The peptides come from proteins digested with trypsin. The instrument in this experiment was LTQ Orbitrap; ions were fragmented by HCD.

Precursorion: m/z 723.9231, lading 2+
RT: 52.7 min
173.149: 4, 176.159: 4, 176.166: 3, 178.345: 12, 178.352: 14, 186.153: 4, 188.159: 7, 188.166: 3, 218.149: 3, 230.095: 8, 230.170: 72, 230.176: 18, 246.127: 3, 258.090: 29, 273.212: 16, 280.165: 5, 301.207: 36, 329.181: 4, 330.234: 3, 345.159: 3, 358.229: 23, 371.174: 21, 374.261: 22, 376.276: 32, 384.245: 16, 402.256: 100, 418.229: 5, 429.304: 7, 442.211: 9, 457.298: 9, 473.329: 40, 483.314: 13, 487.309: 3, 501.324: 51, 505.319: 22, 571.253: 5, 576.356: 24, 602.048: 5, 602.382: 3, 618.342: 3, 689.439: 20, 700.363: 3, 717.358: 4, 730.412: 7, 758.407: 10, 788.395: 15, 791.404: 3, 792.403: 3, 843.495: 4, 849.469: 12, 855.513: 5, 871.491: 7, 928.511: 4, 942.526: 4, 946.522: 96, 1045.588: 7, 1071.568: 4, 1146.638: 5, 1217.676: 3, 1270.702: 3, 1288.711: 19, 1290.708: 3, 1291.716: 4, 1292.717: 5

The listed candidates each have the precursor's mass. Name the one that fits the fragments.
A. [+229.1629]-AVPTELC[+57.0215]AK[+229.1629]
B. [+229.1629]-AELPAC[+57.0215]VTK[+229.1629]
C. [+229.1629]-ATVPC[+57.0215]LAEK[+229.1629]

Option C.

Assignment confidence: near certain
Fragment ions:
  230.10 PC[+57.0215]-CO internal
  230.17 whole tag
  258.09 PC[+57.0215] internal
  273.21 a1
  301.21 b1
  345.16 C[+57.0215]LA internal
  371.17 PC[+57.0215]L internal
  374.26 a2
  376.28 y1
  384.25 b2-H2O
  402.26 b2
  442.21 PC[+57.0215]LA internal
  473.33 a3
  483.31 b3-H2O
  487.31 y2-H2O
  501.32 b3
  505.32 y2
  571.25 PC[+57.0215]LAE internal
  576.36 y3
  689.44 y4
  730.41 a5
  758.41 b5
  843.50 a6
  849.47 y5
  871.49 b6
  928.51 y6-H2O
  942.53 b7
  946.52 y6
  1045.59 y7
  1071.57 b8
  1146.64 y8